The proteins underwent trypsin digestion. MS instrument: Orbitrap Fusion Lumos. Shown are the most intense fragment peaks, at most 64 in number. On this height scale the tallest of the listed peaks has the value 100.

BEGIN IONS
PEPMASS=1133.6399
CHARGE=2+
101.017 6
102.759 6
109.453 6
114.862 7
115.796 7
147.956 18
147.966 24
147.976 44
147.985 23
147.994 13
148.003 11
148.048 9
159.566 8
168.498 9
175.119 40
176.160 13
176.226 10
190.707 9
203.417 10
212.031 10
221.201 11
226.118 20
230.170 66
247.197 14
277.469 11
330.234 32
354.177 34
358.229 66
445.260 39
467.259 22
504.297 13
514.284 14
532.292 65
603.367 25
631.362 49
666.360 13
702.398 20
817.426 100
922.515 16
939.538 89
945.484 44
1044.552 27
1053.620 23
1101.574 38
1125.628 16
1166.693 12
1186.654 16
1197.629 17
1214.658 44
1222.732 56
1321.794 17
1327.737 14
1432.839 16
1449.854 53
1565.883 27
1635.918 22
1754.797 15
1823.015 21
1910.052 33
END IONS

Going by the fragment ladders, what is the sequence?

The 2+ precursor at m/z 1133.6399 corresponds to a neutral mass of 2265.265 Da.

y series, read from the C-terminus, beginning at water plus a proton (19.018):
y1 175.119: +156.101 = R
y? 939.538: +764.419 = a gap that this step does not resolve
y? 1222.732: +283.194 = a gap that this step does not resolve
y? 1321.794: +99.062 = V
y? 1449.854: +128.060 = Q
y? 1635.918: +186.064 = tentatively W, or A + D, or E + G, order unknown
From the end of the y ladder to the whole peptide (MH+): 630.35 = a gap that this step does not resolve

From the N-terminus, the b series, with one proton (1.007) as its origin:
b1 358.229: +357.222 = Q with the terminal +229.16
b2 445.260: +87.031 = S
b3 532.292: +87.032 = S
b4 631.362: +99.070 = V
b5 702.398: +71.036 = A
b6 817.426: +115.028 = D
b7 945.484: +128.058 = Q
b8 1044.552: +99.068 = V
b9 1101.574: +57.022 = G
b10 1214.658: +113.084 = L/I
b11 1327.737: +113.079 = L/I

What the steps support is [TMT6plex]-QSSVADQVGLL{764.419}R; they leave the rest open. L stands for leucine or isoleucine, which have the same mass.

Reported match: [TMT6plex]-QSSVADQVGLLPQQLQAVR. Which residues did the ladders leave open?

PQQLQAV accounts for the 764.419 gap (calc. 764.418).
Calculated mass 2265.264 Da; observed 2265.265 Da.

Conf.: very strong
Interpreted peaks: 817.426 b6, 939.538 y8, 230.170 intact tag, 358.229 b1, 532.292 b3, 1222.732 y11, 1449.854 y13, 631.362 b4, 945.484 b7, 1214.658 b10, 175.119 y1, 445.260 b2, 1101.574 b9, 354.177 PQQ internal, 330.234 a1, 1044.552 b8, 603.367 a4, 467.259 LPQQ internal, 1635.918 y15, 226.118 PQ internal, 702.398 b5, 1197.629 b10-NH3, 1321.794 y12, 922.515 y8-NH3, 1432.839 y13-NH3, 514.284 b3-H2O, 1327.737 b11, 666.360 PQQLQA internal, 504.297 a3